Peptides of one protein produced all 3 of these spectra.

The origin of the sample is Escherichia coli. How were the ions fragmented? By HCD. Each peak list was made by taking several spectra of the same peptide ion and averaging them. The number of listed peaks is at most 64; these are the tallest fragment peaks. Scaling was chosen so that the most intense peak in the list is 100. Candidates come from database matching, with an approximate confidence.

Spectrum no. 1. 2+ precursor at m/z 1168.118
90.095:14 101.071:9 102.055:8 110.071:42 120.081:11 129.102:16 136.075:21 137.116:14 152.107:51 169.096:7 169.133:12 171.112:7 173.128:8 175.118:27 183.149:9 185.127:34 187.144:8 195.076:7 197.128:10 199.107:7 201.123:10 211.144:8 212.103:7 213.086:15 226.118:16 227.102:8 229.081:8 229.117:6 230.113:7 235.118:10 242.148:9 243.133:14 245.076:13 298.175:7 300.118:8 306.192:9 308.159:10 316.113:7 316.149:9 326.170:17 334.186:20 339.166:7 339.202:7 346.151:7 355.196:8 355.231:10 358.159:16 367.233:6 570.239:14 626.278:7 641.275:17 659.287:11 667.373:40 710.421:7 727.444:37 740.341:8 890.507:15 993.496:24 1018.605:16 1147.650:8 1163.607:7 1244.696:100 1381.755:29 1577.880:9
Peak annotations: y1 +R = 175.118, y6 = 727.444, y7 +Y = 890.507, y8 +K = 1018.605, y9 +E = 1147.650, y10 +P = 1244.696, y11 +H = 1381.755, y12 +K[Crotonyl] = 1577.880, b6 = 659.287, y6-NH3 = 710.421, b2-H2O = 213.086, b3-H2O = 326.170, b5-H2O = 570.239, b6-H2O = 641.275, b7-H2O = 740.341, a1 = 102.055, internal AV = 171.112, internal PE-CO = 199.107, internal PQ = 226.118, internal PE = 227.102, internal HP = 235.118, internal QL = 242.148, internal LE = 243.133, internal ED = 245.076, internal K[Crotonyl]H-CO = 306.192, internal EDA = 316.113, internal K[Crotonyl]H = 334.186, internal PQL = 339.202, internal PEK = 355.196, internal LED = 358.159, internal AVK[Crotonyl] = 367.233, imm. Q = 101.071, imm. H = 110.071, imm. Y = 136.075
Call: ETLEDAVK[Crotonyl]HPEKYPQLTIR
Probability correct: 0.99

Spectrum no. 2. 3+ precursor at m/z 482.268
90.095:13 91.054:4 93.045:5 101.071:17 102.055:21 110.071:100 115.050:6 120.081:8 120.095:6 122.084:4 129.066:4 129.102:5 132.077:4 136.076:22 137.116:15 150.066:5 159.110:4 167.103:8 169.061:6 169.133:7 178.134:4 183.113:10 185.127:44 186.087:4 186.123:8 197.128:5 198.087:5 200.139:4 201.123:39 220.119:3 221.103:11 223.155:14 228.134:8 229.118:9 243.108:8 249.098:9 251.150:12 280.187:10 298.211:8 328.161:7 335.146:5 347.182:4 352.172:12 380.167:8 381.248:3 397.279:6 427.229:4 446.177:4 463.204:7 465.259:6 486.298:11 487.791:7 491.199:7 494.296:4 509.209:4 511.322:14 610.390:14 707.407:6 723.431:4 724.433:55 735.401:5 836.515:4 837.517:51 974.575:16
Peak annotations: y1 +R[Label:13C(6)15N(4)] = 185.127, y2 +L = 298.211, y3 +V = 397.279, y4 +N = 511.322, y5 +V = 610.390, y6 +N = 724.433, y7 +L = 837.517, y8 +H = 974.575, y8^2 = 487.791, b2 +VE = 229.118, y4-NH3 = 494.296, y6-NH3 = 707.407, a2 = 201.123, internal GG = 115.050, internal GQ = 186.087, internal LN-CO = 200.139, internal HL-CO = 223.155, internal LN = 228.134, internal GGQ = 243.108, internal HL = 251.150, internal NVN = 328.161, internal GGQH = 380.167, internal NVNV = 427.229, imm. Q = 101.071, imm. E = 102.055, imm. H = 110.071
Call: VEGGQHLNVNVLR[Label:13C(6)15N(4)]
Probability correct: 0.99

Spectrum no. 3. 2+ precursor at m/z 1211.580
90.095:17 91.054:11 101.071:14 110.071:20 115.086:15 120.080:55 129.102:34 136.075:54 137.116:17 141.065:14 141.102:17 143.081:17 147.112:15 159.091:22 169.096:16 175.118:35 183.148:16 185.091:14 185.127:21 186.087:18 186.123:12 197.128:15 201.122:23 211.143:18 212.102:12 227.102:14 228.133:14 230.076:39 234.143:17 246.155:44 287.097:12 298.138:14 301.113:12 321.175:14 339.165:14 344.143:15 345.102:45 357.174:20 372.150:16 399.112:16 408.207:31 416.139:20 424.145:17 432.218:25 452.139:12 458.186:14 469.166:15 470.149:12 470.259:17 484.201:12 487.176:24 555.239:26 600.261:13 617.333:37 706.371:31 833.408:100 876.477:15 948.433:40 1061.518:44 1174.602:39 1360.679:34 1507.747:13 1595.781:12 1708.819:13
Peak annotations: y1 +R = 175.118, y2 +A = 246.155, y4 +GE = 432.218, b2 +AA = 143.081, b4 +ND = 372.150, b5 +D = 487.176, b6 +L = 600.261, b5-H2O = 469.166, b5-NH3 = 470.149, a2 = 115.086, internal AND = 301.113, internal DDL = 344.143, internal NDD = 345.102, internal ANDD = 416.139, internal NDDL = 458.186, imm. F = 120.080, imm. W = 159.091
Call: AANDDLLNSFWLLDSEK[Carboxymethyl]GEAR
Probability correct: 0.99

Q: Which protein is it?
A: Autonomous glycyl radical cofactor (grcA, P68066).

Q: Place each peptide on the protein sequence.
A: AANDDLLNSFWLLDSEKGEAR (10-30), VEGGQHLNVNVLR (67-79), ETLEDAVKHPEKYPQLTIR (81-99).

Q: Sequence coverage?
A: 42% coverage, from 53 of 127 residues.